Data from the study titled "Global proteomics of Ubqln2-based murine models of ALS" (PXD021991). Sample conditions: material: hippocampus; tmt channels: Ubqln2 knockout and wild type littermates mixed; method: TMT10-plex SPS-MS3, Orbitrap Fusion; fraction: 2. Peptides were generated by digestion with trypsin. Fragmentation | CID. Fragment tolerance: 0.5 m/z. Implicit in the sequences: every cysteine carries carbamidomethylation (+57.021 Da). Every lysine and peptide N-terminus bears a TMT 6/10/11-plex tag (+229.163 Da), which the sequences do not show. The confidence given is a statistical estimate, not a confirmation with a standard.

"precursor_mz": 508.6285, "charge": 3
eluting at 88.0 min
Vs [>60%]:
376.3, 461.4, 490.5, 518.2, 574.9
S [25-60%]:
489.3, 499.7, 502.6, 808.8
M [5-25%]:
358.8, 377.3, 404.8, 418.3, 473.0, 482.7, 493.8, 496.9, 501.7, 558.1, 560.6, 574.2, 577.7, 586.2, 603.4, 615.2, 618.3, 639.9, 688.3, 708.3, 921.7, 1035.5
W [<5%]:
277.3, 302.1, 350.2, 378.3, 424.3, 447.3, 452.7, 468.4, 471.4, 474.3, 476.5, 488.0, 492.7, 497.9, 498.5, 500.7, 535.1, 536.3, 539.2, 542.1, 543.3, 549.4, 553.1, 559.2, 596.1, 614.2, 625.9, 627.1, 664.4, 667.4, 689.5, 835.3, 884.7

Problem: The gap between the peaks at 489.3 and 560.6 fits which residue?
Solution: The spacing of 71.3 matches alanine (A), whose residue mass is 71.0.

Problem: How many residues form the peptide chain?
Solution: Length: 9 residues.

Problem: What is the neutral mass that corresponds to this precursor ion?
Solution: 1522.864 Da. Working: subtract the proton mass 1.00728 from the m/z, then multiply by 3.

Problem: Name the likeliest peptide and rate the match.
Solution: SELEFEALK
Confidence: highly likely
Other possibilities: M(ox)LSACNLLK [less likely]
The evidence is split between these peptides.

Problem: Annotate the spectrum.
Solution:
y1: 376.3
y1 13C: 377.3
b6^2: 482.7
y2: 489.3
p-18^3: 502.6
b7^2: 518.2
y3: 560.6
b8^2: 574.9
b4: 688.3
b5: 835.3
b7: 1035.5